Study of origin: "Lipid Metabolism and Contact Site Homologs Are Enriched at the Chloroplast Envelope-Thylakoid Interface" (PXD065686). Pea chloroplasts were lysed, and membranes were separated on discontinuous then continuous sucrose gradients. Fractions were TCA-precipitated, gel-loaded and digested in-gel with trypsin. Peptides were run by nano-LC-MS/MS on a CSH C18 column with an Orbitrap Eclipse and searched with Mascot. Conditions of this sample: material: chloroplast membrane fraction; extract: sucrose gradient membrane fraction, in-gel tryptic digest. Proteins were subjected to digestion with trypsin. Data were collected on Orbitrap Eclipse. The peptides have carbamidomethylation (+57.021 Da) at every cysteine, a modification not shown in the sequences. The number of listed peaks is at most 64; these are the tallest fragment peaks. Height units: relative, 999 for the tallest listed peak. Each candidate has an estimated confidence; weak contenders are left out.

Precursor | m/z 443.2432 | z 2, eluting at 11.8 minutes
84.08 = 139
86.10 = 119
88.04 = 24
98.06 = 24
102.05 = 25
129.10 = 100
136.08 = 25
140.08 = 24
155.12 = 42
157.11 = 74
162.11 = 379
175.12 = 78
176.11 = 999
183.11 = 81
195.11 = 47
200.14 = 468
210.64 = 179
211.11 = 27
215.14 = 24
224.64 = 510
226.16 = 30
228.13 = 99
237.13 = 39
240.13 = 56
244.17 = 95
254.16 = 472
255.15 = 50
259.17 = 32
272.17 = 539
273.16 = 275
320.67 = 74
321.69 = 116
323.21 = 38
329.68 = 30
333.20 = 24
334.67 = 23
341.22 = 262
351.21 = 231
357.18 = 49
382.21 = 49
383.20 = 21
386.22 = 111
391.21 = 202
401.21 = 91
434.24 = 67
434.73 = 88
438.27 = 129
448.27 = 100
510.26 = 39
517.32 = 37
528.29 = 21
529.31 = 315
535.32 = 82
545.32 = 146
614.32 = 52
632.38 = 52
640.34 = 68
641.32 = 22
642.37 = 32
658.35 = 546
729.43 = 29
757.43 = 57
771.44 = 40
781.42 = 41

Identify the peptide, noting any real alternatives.
NLEKEPR (confidence 99%)

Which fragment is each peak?
175.12	y1
272.17	y2
401.21	y3
529.31	y4
658.35	y5
329.68	y5^2
771.44	y6
386.22	y6^2
228.13	b2
357.18	b3
614.32	b5
157.11	y1-H2O
255.15	y2-NH3
383.20	y3-H2O
640.34	y5-H2O
641.32	y5-NH3
320.67	y5-H2O^2
211.11	b2-NH3
200.14	a2
434.24	prec-H2O^2
434.73	prec-NH3^2
84.08	immonium K-NH3
86.10	immonium L/I
102.05	immonium E
Further peaks fit a co-eluting peptide: RPPPPPPK (2+), giving y2 244.17, b2 254.16, y3 341.22, b3 351.21, y4 438.27, b4 448.27, y5 535.32, b5 545.32, y6 632.38, b6 642.37, y7 729.43